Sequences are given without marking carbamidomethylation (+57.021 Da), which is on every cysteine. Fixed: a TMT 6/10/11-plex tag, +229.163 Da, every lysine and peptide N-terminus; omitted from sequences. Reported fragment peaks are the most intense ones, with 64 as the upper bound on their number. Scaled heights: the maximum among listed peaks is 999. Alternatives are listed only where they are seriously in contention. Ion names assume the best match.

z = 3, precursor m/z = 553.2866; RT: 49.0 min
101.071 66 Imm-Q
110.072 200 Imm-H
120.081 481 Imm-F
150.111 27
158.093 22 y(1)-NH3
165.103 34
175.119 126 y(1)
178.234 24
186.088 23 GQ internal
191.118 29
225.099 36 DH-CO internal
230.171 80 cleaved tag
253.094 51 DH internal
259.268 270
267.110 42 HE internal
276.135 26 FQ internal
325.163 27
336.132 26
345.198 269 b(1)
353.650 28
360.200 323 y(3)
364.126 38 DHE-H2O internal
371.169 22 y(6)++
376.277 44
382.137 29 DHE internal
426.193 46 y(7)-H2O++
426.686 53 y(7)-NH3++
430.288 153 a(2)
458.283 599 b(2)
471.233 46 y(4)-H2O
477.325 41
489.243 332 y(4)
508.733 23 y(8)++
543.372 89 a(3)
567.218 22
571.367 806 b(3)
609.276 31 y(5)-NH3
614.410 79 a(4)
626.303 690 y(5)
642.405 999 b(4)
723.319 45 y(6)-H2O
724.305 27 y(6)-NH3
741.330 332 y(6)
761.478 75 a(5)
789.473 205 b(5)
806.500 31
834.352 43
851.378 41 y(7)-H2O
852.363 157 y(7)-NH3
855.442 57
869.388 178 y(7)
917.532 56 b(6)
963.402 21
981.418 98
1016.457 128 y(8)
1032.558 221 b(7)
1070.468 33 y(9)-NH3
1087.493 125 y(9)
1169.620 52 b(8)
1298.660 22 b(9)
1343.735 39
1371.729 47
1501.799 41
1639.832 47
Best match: DILAFQDHEGQR - confident, 99%
PTMs: only the fixed ones
Chemical formula: C69[13C]4H113N20[15N]O23
Calculated monoisotopic mass: 1656.8423 Da
Error: -2.6 ppm
Intensity explained: 88%

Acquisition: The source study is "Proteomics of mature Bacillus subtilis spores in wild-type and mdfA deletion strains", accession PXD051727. Organism: Bacillus subtilis PY79. Sample details: strain: PY79; material: mature spores; extract: high pH reversed-phase peptide fraction; fraction: 3. Digestion: trypsin. Instrument | Orbitrap Fusion.